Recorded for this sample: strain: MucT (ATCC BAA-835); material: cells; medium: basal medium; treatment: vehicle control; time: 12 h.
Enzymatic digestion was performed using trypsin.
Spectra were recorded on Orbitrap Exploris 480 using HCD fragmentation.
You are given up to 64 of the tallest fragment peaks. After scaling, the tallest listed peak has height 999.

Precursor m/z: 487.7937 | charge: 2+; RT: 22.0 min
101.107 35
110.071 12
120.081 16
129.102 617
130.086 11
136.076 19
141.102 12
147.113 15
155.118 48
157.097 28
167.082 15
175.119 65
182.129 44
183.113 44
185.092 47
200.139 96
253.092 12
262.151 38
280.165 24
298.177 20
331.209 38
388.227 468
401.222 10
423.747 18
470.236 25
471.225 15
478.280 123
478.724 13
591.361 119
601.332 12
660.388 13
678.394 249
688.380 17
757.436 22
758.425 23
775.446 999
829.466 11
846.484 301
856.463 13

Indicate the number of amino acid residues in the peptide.
The peptide has 9 residues.

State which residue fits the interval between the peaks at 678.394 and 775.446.
They sit 97.052 apart, and that matches proline (P) (residue mass 97.053).

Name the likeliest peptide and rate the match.
KAPSLFGVR [very high, 99%]

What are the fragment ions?
a1 = 101.107, imm. F = 120.081, int. GV-CO = 129.102, int. GV = 157.097, int. PS-H2O = 167.082, y1 = 175.119, b2-H2O = 182.129, b2-NH3 = 183.113, int. PS = 185.092, b2 = 200.139, b3-NH3 = 280.165, int. PSL = 298.177, y3 = 331.209, y7++ = 388.227, y8++ = 423.747, y4 = 478.280, y5 = 591.361, int. PSLFGV = 601.332, y6-H2O = 660.388, y6 = 678.394, y7-H2O = 757.436, y7-NH3 = 758.425, y7 = 775.446, y8 = 846.484